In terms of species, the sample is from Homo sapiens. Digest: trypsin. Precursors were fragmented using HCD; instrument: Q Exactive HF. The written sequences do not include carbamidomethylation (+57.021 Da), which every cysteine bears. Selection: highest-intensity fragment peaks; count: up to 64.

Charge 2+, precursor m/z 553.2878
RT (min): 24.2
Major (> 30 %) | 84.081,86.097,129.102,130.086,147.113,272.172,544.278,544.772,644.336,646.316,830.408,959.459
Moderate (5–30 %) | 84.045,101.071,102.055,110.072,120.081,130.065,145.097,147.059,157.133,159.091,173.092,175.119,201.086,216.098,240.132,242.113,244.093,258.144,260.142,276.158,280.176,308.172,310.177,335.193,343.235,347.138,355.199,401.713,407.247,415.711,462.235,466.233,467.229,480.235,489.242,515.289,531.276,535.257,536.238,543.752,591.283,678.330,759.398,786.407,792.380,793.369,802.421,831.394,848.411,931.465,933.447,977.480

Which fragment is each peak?
y1+ +K	147.113
y2+ +E	276.158
y3+ +W	462.235
y4+ +E	591.283
y6+ +KE	848.411
b4+	515.289
b5+ +E	644.336
b6+ +W	830.408
b6++	415.711
b7+ +E	959.459
b7++	480.235
y1-H2O+	129.102
y1-NH3+	130.086
y2-H2O+	258.144
y6-NH3+	831.394
a6+	802.421
a7+	931.465
prec-H2O++	544.278
prec-NH3++	544.772
imm. E-H2O	84.045
imm. K-NH3	84.081
imm. E	102.055
imm. W	159.091

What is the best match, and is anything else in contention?
TRKEEWEK
Assignment confidence: 98%
Lower-ranked matches: none close

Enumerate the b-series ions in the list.
b4, b5, b6 and b7.

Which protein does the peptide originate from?
Actin-binding protein WASF2 (WASF2, Q9Y6W5), residues 198 to 205.